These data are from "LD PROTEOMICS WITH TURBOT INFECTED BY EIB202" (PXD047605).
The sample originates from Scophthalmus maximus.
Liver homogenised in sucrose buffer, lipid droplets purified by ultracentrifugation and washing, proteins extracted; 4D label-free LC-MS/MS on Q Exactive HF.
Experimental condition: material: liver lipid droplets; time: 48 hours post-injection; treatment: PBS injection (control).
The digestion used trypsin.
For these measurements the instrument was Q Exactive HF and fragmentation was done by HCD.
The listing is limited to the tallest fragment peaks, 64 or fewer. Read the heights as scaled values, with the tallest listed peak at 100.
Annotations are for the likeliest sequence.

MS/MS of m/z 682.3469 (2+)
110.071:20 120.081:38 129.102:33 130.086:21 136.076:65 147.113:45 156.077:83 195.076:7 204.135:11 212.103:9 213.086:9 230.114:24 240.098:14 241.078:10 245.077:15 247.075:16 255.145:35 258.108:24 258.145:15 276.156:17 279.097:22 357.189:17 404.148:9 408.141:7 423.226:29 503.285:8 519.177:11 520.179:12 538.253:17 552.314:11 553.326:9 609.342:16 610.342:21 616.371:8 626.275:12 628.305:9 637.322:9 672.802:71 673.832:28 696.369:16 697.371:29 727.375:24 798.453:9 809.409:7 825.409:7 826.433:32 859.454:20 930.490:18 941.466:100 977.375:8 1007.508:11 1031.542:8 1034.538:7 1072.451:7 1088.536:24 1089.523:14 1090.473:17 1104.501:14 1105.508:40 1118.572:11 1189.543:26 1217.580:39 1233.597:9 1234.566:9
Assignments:
* 147.113 = y1 +K
* 276.156 = y2 +E
* 423.226 = y3 +F
* 538.253 = y4 +D
* 637.322 = y5 +V
* 1007.508 = y9
* 357.189 = b3 +RAE
* 628.305 = b6 +PSS
* 727.375 = b7 +V
* 826.433 = b8 +V
* 941.466 = b9 +D
* 1088.536 = b10 +F
* 1217.580 = b11 +E
* 129.102 = y1-H2O
* 130.086 = y1-NH3
* 258.145 = y2-H2O
* 809.409 = b8-NH3
* 798.453 = a8
* 673.832 = precursor-NH3++
* 120.081 = imm. F
Candidate: RAEPSSVVDFEK, high, 99%
Mods: none; Molecular formula: C59H94N16O21; Calculated monoisotopic mass: 1362.6779 Da; Share of listed intensity explained: 39%; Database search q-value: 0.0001; Observed mass: 1362.679 Da; Residues whose order the peaks leave open: R1-E3, P4-S6